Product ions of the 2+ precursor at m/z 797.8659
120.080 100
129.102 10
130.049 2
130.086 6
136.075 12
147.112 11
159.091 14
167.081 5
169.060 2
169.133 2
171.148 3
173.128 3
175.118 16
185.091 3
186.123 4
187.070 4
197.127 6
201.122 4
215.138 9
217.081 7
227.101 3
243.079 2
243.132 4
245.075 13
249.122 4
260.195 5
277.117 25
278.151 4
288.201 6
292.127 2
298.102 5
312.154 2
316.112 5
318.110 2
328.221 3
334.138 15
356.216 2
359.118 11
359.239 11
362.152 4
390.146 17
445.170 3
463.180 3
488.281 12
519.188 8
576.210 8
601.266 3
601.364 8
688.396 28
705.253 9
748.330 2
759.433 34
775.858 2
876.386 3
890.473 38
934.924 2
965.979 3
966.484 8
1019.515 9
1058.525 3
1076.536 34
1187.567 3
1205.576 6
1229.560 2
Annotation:
ion	m/z
y1 +R	175.12
y2 +L	288.20
y3 +A	359.24
y4 +E	488.28
y5 +L	601.36
y6 +S	688.40
y7 +A	759.43
y8 +M	890.47
y9 +E	1019.52
y10 +G	1076.54
y11 +E	1205.58
b2 +(pyro)-QM	243.08
b3 +F	390.15
b4 +E	519.19
b5 +G	576.21
b6 +E	705.25
y10-18	1058.53
y11-18	1187.57
a3	362.15
EG-18 internal	169.06
SL-28 internal	173.13
EG internal	187.07
SL internal	201.12
LE-28 internal	215.14
LE internal	243.13
FE-28 internal	249.12
FE internal	277.12
EGE-18 internal	298.10
EGE internal	316.11
GEM internal	318.11
FEG internal	334.14
FEGE internal	463.18
Imm-F	120.08
Likeliest peptide: (pyro)-QMFEGEMASLEALR [99%]
Mods: cyclisation to pyroglutamate on the N-terminus; Monoisotopic mass: 1593.7167 Da; Precursor error: +0.3 ppm; Explained intensity: 74%; Bond coverage: 12 of 13; Species: Mus musculus; Observed mass: 1593.717 Da

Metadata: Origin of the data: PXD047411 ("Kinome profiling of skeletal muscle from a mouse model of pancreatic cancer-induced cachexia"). The sample comes from Mus musculus. The peptides come from proteins digested with trypsin. Tandem mass spectra were obtained on Q Exactive HF by means of HCD fragmentation.